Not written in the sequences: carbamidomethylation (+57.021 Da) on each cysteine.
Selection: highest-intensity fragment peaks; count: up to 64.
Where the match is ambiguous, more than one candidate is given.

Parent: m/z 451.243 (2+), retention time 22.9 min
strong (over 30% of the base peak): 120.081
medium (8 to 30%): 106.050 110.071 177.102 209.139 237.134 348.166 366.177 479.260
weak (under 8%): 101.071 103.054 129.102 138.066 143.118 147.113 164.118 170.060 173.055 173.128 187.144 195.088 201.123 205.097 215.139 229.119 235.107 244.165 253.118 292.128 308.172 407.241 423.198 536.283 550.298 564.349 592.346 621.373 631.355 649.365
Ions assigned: y1 (106.050) | Imm-H (110.071) | Imm-F (120.081) | GF-CO internal (177.102) | VE-CO internal (201.123) | GF internal (205.097) | a2 (209.139) | VE internal (229.119) | y2-H2O (235.107) | b2 (237.134) | y2 (253.118) | y3-H2O (292.128) | b3-H2O (348.166) | b3 (366.177) | b4 (479.260) | a5 (564.349) | b5 (592.346) | a6 (621.373) | b6-H2O (631.355) | b6 (649.365)
Best hit: HVEILGFS (0.99)
Elemental formula: C42H64N10O12
Explained intensity: 85%
Bond coverage: 6 of 7
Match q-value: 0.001
Termini: one end was not made by the enzyme
Order not fixed by the main ion series: H1-V2

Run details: Species sampled: Mus musculus. Digestion enzyme: trypsin. How were the spectra acquired? On Q Exactive HF, using HCD.